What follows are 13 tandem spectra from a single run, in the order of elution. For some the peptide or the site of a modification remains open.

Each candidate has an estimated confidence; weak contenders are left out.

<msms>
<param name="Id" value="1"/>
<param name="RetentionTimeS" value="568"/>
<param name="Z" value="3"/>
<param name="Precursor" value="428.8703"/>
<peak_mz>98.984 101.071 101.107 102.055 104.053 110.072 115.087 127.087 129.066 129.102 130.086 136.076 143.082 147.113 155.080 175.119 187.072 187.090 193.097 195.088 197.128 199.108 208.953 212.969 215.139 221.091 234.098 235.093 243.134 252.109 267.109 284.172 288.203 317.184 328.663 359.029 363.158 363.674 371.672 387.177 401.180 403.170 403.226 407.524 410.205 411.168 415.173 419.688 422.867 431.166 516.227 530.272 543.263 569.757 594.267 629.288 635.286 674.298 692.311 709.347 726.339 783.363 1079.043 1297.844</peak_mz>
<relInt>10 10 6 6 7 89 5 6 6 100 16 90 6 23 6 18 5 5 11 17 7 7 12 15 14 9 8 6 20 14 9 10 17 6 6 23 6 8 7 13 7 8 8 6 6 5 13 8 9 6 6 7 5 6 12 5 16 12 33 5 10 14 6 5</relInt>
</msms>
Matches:
#1 HGGYKP(ox)TDEHK, probability 60%
Precursor neutral mass: 1283.589 Da
Interpreted peaks: y1 at 147.11; y2 at 284.17; y5 at 629.29; y6++ at 371.67; b2 at 195.09; b3 at 252.11; b4 at 415.17; b5 at 543.26; b6++ at 328.66; y1-H2O at 129.10; y1-NH3 at 130.09; y6-NH3++ at 363.16; b3-H2O at 234.10; a4 at 387.18; precursor-H2O+++ at 422.87; K immonium at 101.11; E immonium at 102.06; H immonium at 110.07; Y immonium at 136.08

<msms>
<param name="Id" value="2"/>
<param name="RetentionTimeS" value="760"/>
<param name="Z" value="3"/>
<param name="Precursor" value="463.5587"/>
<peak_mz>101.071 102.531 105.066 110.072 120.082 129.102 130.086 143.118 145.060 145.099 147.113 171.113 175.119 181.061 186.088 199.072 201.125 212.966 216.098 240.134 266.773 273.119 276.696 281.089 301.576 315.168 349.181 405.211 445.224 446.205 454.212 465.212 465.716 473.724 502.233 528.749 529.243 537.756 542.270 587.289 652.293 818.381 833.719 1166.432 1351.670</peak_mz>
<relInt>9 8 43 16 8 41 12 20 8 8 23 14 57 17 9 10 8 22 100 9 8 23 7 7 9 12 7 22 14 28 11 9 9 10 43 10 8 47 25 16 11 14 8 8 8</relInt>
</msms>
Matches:
#1 SQVAGQM(diox)LHGGGSK, probability 90%
Mass error: +2.1 ppm
Explained intensity: 60%
Precursor neutral mass: 1387.654 Da
Interpreted peaks: y1 at 147.11; y5 at 405.21; y6 at 542.27; y8 at 818.38; y9++ at 473.72; y10++ at 502.23; y11++ at 537.76; y12++ at 587.29; b2 at 216.10; b3 at 315.17; y1-H2O at 129.10; y1-NH3 at 130.09; y9-NH3++ at 465.21; y11-H2O++ at 528.75; y11-NH3++ at 529.24; b2-NH3 at 199.07; int(VA-CO) at 143.12; int(GS) at 145.06; int(VA) at 171.11; int(GQ) at 186.09; Q immonium at 101.07; H immonium at 110.07; y9-NH3++ M+1 at 465.72

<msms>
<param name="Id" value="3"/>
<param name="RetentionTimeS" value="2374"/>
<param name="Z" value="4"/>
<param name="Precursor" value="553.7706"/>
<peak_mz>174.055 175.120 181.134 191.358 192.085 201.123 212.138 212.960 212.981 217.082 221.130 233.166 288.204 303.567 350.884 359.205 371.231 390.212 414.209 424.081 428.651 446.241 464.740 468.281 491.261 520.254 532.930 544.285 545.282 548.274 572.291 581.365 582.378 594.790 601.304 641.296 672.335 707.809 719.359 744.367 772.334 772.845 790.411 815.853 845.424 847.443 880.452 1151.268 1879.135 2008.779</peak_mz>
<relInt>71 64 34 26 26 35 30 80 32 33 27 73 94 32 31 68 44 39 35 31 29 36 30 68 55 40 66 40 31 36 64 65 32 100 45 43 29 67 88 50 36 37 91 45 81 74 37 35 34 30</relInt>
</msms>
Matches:
#1 KLEPLSEDEDQHADLTQSR selected as M+1, probability 99%
Explained intensity: 29%
Precursor neutral mass: 2211.053 Da (M+1 peak)
Interpreted peaks: y1 at 175.12; y3 at 390.21; y4 at 491.26; y6 at 719.36; y7 at 790.41; y12++ at 707.81; y13++ at 772.33; y14++ at 815.85; b3 at 371.23; b4 at 468.28; b5 at 581.37; y11-H2O++ at 641.30

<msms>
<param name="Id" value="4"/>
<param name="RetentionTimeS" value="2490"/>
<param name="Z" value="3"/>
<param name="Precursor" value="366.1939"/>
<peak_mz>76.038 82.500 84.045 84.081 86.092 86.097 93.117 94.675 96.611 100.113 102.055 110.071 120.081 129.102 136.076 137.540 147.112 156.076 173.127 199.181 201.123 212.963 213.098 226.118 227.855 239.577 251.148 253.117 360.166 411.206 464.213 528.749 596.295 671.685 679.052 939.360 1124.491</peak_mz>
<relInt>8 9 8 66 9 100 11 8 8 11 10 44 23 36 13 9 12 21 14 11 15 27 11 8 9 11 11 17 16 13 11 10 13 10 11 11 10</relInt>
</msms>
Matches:
#1 KFPQHVFGH, probability 95%
Mass error: -1.4 ppm
Explained intensity: 33%
Precursor neutral mass: 1095.560 Da
Interpreted peaks: y1 at 156.08; y2 at 213.10; y3 at 360.17; y5 at 596.30; y7++ at 411.21; Q-NH3 immonium at 84.05; K-NH3 immonium at 84.08; H immonium at 110.07; F immonium at 120.08

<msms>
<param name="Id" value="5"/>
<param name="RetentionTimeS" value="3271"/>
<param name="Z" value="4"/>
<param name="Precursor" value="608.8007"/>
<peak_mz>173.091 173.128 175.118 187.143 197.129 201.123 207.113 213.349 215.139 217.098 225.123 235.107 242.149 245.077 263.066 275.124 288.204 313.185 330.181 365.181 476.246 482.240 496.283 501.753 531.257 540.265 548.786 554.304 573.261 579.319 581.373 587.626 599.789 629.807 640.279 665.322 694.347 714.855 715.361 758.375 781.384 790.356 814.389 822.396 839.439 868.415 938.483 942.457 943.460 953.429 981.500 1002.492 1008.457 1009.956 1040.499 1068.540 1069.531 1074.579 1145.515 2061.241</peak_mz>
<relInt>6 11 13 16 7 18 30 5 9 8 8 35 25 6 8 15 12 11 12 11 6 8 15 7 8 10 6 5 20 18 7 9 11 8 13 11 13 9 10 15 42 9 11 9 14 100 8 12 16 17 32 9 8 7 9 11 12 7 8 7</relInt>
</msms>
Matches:
#1 LQATLDM(ox)QSGIIHAAEEKDW(diox)K, probability 85%
Mass error: +2.0 ppm
Explained intensity: 19%
Precursor neutral mass: 2431.174 Da
Interpreted peaks: y2 at 365.18; y8 at 1008.46; y9 at 1145.52; y9++ at 573.26; y10++ at 629.81; y12++ at 714.86; y13++ at 758.38; y14++ at 822.40; y16++ at 953.43; b2 at 242.15; b3 at 313.19; b2-NH3 at 225.12; y12++ M+1 at 715.36

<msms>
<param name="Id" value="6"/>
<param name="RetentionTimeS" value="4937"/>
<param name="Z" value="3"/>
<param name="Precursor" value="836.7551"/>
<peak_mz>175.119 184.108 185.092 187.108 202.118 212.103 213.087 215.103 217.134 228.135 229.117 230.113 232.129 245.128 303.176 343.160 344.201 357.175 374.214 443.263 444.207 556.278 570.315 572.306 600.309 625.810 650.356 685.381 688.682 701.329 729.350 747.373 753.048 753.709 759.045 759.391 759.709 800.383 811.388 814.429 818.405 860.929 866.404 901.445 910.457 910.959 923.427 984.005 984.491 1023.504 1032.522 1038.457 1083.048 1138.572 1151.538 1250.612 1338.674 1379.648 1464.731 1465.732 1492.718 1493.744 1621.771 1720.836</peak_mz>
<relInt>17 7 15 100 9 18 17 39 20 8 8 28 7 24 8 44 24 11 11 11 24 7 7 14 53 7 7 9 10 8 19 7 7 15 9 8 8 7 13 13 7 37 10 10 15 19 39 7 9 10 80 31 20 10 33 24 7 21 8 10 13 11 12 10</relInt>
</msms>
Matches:
#1 DVQTPFVVELEVLDGHEPEAQR selected as M+1, probability 99%
Explained intensity: 78%
Precursor neutral mass: 2507.243 Da (M+1 peak)
Interpreted peaks: y1 at 175.12; y2 at 303.18; y3 at 374.21; y5 at 600.31; y6 at 729.35; y7 at 866.40; y8 at 923.43; y9 at 1038.46; y10 at 1151.54; y11 at 1250.61; y11++ at 625.81; y12 at 1379.65; y13 at 1492.72; y14 at 1621.77; y14++ at 811.39; y15 at 1720.84; y15++ at 860.93; y16++ at 910.46; y17++ at 984.01; y18++ at 1032.52; y19++ at 1083.05; b2 at 215.10; b3 at 343.16; b4 at 444.21; y16-H2O++ at 901.45; y18-H2O++ at 1023.50; y20-NH3++ at 1138.57; b12-H2O at 1338.67; a2 at 187.11; int(QT-CO) at 202.12; int(QT-H2O) at 212.10; int(PF-CO) at 217.13; int(VQ) at 228.14; int(VE) at 229.12; int(QT) at 230.11; int(PF) at 245.13; int(PFVV) at 443.26; int(PFVVE) at 572.31; y16++ M+1 at 910.96

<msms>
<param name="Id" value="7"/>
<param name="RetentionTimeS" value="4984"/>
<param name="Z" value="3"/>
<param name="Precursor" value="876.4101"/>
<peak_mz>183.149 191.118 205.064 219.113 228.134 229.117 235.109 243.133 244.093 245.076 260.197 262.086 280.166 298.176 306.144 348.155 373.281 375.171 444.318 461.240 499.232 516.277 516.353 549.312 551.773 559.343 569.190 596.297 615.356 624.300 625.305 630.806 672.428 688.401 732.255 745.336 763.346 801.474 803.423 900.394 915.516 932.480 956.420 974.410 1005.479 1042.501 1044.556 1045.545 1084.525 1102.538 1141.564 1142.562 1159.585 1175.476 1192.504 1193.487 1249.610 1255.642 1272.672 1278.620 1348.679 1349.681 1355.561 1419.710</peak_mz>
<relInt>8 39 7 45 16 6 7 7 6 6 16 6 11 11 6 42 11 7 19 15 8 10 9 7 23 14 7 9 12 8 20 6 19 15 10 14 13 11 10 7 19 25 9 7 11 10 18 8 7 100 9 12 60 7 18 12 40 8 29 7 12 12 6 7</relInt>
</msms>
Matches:
#1 AFELYD(-h2o)QDGNGYIDENELDALLK, probability 45%
#2 AFELYDQD(-h2o)GNGYIDENELDALLK, probability 45%
Precursor neutral mass: 2626.208 Da
Interpreted peaks, assuming the first: y2 at 260.20; y3 at 373.28; y4 at 444.32; y5 at 559.34; y6 at 672.43; y7 at 801.47; y8 at 915.52; y9 at 1044.56; y10 at 1159.59; y11 at 1272.67; b2 at 219.11; b3 at 348.16; b4 at 461.24; b5 at 624.30; b11 at 1192.50; b12 at 1355.56; y10-H2O at 1141.56; y10-NH3 at 1142.56; y11-NH3 at 1255.64; b11-NH3 at 1175.48; a2 at 191.12; int(ID) at 229.12; int(EL) at 243.13; int(QD) at 244.09; int(DE) at 245.08

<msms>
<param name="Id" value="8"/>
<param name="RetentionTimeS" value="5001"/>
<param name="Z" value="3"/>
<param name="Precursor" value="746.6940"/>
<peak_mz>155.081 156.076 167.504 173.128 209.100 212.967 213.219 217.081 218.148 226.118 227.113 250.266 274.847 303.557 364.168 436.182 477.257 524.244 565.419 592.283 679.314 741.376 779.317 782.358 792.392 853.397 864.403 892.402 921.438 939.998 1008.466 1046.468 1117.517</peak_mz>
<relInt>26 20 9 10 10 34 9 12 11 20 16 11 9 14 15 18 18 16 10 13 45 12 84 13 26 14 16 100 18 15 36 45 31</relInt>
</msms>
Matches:
#1 MTVTVM(ox)LEPAGRC(pam)RWDER selected as M+1, probability 30%
Precursor neutral mass: 2237.060 Da (M+1 peak)
Interpreted peaks: y13++ at 853.40; b6 at 679.31; b7 at 792.39; b8 at 921.44

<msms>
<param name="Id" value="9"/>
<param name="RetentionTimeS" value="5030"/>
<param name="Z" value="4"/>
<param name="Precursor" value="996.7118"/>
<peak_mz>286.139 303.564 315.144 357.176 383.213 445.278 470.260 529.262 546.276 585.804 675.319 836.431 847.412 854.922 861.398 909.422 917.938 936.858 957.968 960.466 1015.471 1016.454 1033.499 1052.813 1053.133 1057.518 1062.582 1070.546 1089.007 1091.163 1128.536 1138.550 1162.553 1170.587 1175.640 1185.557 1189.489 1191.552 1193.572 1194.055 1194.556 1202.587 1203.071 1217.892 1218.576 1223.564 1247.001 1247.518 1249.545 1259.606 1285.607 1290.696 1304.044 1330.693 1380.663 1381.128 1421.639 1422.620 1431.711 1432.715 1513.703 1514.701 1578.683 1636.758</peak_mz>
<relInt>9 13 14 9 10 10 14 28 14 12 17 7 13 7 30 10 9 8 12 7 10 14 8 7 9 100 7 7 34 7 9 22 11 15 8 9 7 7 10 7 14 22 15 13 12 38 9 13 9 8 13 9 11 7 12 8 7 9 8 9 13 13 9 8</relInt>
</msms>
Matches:
#1 GAWPSTLLSVQHVIDC(pam)GDAGSC(pam)EGGNDLPVWEYAHR selected as M+2, probability 85%
Explained intensity: 41%
Precursor neutral mass: 3982.818 Da (M+2 peak)
Interpreted peaks: y3 at 383.21; y4 at 546.28; y5 at 675.32; y6 at 861.40; y7 at 960.47; y8 at 1057.52; y8++ at 529.26; y9 at 1170.59; y9++ at 585.80; y10 at 1285.61; y13 at 1513.70; y18++ at 1016.45; y21++ at 1189.49; y22++ at 1247.00; y25++ at 1421.64; y28++ at 1578.68; y28+++ at 1052.81; b3 at 315.14; int(PST) at 286.14; y13 M+1 at 1514.70

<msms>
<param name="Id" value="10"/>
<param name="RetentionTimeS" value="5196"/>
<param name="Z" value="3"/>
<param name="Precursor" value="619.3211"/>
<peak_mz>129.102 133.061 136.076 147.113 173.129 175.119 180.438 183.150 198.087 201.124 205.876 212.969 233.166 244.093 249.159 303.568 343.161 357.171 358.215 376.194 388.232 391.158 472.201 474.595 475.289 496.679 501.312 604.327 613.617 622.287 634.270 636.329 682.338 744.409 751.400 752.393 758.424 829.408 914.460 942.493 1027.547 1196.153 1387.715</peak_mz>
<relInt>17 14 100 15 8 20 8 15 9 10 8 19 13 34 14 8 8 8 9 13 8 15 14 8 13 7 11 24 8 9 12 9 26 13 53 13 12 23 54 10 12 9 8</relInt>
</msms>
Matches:
#1 N(deam)QVEPIFLYFENLTK, probability 85%
#2 NQ(deam)VEPIFLYFENLTK, probability 15%
Mass error: +0.6 ppm
Explained intensity: 59%
Precursor neutral mass: 1854.941 Da
Interpreted peaks, assuming the first: y1 at 147.11; y4 at 475.29; y5 at 604.33; y6 at 751.40; y7 at 914.46; y8 at 1027.55; b2 at 244.09; b3 at 343.16; b4 at 472.20; b6 at 682.34; b7 at 829.41; b8 at 942.49; y1-H2O at 129.10; int(PIF) at 358.22; int(FEN) at 391.16; Y immonium at 136.08

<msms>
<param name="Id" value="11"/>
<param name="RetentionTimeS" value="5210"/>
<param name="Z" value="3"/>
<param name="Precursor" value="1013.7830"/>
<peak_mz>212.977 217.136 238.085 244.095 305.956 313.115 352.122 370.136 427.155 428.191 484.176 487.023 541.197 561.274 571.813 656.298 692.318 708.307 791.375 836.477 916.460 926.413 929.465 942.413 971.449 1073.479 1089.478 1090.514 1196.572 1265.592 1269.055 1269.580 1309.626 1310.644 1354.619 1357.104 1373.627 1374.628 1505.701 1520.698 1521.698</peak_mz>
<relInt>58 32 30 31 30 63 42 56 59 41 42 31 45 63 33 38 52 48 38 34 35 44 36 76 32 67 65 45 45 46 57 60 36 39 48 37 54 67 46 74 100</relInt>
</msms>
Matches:
#1 EGSGGGGGMDDIFSHIFGGGLFSFM(ox)GNQSR selected as M+2, probability 60%
Precursor neutral mass: 3038.327 Da (M+2 peak)
Interpreted peaks: y5 at 561.27; y6 at 708.31; y7++ at 428.19; y8 at 942.41; y9 at 1089.48; y13 at 1373.63; y14 at 1520.70; y7-CH4SO at 791.38; y13-CH4SO at 1309.63; b4-H2O at 313.12; b5-H2O at 370.14; b6-H2O at 427.16; b7-H2O at 484.18; b8-H2O at 541.20; y13 M+1 at 1374.63; y14 M+1 at 1521.70

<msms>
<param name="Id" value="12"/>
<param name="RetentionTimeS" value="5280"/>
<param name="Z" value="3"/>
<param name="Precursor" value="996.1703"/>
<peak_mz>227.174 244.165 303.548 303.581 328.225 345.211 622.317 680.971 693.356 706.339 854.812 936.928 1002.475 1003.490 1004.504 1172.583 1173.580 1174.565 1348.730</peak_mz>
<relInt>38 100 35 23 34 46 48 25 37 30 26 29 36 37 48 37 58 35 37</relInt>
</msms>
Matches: unidentified
Precursor neutral mass: 2985.489 Da

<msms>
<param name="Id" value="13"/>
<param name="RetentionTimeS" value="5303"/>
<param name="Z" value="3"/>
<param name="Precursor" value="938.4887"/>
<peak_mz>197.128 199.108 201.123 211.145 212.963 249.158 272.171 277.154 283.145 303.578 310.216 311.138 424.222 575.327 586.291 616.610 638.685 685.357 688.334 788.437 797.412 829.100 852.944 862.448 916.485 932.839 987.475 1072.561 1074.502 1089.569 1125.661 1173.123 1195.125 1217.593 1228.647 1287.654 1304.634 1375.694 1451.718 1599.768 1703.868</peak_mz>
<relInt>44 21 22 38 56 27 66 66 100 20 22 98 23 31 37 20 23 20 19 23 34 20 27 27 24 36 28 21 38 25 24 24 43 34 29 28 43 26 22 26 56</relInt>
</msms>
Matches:
#1 YFLPVIEM(ox)VPQFLENLTDEELKK selected as M+2, probability 55%
Precursor neutral mass: 2812.444 Da (M+2 peak)
Interpreted peaks: y7 at 862.45; y9 at 1089.57; y14 at 1703.87; b2 at 311.14; b3 at 424.22; a2 at 283.15; precursor-CH4SO+++ at 916.49; int(PVIEM(ox)) at 586.29; int(PVIEM(ox)V) at 685.36

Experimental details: Organism(s): Bos taurus. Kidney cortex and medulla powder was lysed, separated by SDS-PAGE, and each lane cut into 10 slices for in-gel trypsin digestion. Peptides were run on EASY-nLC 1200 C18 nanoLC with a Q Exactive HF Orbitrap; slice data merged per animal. Protease used: trypsin. The mass spectrometer was Q Exactive HF.